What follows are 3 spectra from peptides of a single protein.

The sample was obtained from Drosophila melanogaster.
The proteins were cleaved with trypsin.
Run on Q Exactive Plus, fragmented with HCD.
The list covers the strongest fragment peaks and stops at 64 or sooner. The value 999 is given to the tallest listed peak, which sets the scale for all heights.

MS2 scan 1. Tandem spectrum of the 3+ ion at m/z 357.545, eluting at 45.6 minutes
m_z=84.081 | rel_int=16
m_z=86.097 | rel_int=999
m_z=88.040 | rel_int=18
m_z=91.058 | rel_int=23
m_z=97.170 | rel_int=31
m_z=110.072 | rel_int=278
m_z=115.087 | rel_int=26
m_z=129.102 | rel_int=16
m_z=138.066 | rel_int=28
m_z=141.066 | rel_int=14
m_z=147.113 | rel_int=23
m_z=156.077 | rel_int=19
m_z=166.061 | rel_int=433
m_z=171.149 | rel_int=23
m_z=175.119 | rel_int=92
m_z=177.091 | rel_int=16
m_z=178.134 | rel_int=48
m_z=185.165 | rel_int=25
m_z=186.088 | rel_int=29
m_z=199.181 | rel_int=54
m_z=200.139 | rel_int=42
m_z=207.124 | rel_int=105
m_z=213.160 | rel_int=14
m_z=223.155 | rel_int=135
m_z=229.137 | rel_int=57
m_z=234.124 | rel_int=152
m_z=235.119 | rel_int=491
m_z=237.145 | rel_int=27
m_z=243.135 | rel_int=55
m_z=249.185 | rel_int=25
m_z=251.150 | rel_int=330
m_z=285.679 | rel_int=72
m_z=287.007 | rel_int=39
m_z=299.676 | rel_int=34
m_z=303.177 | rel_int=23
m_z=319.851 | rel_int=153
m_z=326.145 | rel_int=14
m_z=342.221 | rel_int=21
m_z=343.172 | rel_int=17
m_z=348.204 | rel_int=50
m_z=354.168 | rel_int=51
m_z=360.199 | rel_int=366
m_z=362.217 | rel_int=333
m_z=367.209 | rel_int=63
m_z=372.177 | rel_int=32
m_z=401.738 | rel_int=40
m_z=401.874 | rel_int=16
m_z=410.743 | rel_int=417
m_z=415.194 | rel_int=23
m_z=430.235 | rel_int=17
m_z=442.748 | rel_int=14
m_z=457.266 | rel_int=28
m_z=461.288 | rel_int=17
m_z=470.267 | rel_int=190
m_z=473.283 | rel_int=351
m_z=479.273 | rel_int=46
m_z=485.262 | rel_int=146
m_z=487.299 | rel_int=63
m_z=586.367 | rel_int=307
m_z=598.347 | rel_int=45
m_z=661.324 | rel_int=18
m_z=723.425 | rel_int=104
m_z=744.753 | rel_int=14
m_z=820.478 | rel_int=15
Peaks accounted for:
175.119 y_1
303.177 y_2
360.199 y_3
473.283 y_4
237.145 y_4²⁺
586.367 y_5
723.425 y_6
362.217 y_6²⁺
820.478 y_7
410.743 y_7²⁺
479.273 y_8²⁺
319.851 y_8³⁺
251.150 b_2
348.204 b_3
485.262 b_4
243.135 b_4²⁺
598.347 b_5
299.676 b_5²⁺
343.172 y_3-NH3
223.155 a_2
457.266 a_4
186.088 internal GQ
207.124 internal HP-CO
235.119 internal HP
372.177 internal HPH
461.288 internal PHLI
86.097 immonium L/I
110.072 immonium H
Shortlist: {"IHPHLIGQR": "99%"}

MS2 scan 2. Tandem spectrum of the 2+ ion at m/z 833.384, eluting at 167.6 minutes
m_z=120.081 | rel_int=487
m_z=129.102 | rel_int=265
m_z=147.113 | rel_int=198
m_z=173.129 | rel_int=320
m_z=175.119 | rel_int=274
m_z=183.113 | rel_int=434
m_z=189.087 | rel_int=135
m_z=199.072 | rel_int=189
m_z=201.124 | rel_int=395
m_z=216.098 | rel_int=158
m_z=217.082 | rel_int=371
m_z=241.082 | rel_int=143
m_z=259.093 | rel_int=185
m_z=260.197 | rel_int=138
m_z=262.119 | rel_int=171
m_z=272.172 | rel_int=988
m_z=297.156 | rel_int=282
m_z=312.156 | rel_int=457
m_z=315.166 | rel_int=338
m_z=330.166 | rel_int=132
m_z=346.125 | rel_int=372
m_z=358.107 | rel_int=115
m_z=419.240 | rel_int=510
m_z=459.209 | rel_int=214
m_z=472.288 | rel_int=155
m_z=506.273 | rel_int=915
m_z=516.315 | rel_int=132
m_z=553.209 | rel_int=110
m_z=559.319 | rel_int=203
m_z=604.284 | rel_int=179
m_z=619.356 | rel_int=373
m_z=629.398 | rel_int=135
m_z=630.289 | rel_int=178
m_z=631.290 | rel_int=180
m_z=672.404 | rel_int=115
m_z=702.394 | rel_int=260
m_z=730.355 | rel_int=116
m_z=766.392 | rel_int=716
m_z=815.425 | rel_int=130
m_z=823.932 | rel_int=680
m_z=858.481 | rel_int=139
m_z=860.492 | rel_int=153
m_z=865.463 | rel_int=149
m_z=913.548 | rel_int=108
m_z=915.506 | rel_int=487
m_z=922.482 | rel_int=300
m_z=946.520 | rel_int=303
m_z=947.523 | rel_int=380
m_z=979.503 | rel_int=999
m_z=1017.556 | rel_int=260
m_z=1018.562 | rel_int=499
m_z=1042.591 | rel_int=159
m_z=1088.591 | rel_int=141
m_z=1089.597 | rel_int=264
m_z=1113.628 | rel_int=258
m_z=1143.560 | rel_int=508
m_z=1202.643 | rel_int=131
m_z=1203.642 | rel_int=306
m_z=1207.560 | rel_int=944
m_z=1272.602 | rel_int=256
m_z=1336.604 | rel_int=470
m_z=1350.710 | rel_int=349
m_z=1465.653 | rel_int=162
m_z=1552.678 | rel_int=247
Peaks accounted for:
175.119 y_1
272.172 y_2
419.240 y_3
506.273 y_4
619.356 y_5
766.392 y_6
865.463 y_7
922.482 y_8
979.503 y_9
1207.560 y_10
604.284 y_10²⁺
1336.604 y_11
1465.653 y_12
1552.678 y_13
201.124 b_2
330.166 b_3
459.209 b_4
702.394 y_6-CH4SO
858.481 y_8-CH4SO
915.506 y_9-CH4SO
1143.560 y_10-CH4SO
1272.602 y_11-CH4SO
183.113 b_2-H2O
312.156 b_3-H2O
173.129 a_2
189.087 internal SE-CO
199.072 internal SE-H2O
217.082 internal SE
241.082 internal EE-H2O
259.093 internal EE
346.125 internal SEE
358.107 internal EC(nem)
120.081 immonium F
Shortlist: {"ISEEC(nem)GGVM(ox)ISFPR": "99%"}
Probably mixed in: QSVFNAASTELQQLK/2 at m/z 832.44, with y_1 147.113, b_2 216.098, y_2 260.197, b_3 315.166, y_4 516.315, y_5 629.398, y_8 946.520, y_9 1017.556, y_10 1088.591, y_11 1202.643

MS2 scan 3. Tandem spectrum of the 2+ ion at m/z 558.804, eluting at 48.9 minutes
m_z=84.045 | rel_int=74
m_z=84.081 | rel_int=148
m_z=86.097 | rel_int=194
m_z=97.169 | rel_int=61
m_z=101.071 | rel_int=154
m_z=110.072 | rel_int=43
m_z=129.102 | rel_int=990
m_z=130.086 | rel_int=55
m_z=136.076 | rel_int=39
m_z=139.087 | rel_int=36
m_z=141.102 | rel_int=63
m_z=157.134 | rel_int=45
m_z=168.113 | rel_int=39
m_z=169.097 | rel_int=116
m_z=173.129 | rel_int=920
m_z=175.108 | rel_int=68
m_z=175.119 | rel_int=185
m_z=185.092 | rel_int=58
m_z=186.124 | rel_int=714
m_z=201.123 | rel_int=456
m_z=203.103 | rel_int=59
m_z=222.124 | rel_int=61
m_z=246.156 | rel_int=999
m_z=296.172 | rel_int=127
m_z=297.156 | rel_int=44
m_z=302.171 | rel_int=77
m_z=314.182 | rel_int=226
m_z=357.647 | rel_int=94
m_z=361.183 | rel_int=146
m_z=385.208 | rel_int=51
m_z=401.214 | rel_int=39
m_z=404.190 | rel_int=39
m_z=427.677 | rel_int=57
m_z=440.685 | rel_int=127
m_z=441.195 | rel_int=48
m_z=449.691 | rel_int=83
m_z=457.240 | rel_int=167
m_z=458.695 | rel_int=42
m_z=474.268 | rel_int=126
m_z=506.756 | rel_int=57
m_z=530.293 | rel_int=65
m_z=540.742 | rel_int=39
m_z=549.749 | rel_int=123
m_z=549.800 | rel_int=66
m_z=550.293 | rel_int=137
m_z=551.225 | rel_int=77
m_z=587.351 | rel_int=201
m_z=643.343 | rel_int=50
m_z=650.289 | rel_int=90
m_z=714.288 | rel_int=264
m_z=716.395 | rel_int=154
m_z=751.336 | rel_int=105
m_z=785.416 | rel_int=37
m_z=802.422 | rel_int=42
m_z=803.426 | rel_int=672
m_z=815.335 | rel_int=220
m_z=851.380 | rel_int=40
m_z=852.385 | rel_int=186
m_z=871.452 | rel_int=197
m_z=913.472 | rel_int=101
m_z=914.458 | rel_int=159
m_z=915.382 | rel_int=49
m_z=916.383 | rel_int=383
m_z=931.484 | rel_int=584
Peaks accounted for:
175.119 y_1
246.156 y_2
361.183 y_3
474.268 y_4
587.351 y_5
716.395 y_6
803.426 y_7
931.484 y_8
530.293 y_9²⁺
186.124 b_2
314.182 b_3
401.214 b_4
643.343 b_6
871.452 b_8
457.240 y_4-NH3
785.416 y_7-H2O
913.472 y_8-H2O
914.458 y_8-NH3
168.113 b_2-H2O
169.097 b_2-NH3
296.172 b_3-H2O
297.156 b_3-NH3
549.800 precursor-H2O²⁺
550.293 precursor-NH3²⁺
84.045 immonium E-H2O
84.081 immonium K-NH3
86.097 immonium L/I
101.071 immonium Q
Shortlist: {"GKQSELLDAR": "99%"}
Probably mixed in: SLTTYM(ox)NDR/2 at m/z 558.75, with b_2 201.123, b_3 302.171, y_3 404.190, y_4 551.225, y_5 714.288, y_6 815.335, y_7 916.383

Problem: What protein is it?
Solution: Drosophila dodeca-satellite protein 1 (Dp1, Q9U982).

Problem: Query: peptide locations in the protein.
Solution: GKQSELLDAR (149-158), ISEECGGVMISFPR (841-854), IHPHLIGQR (1157-1165).

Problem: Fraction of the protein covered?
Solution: The covered part amounts to 33 of 1301 residues (3%).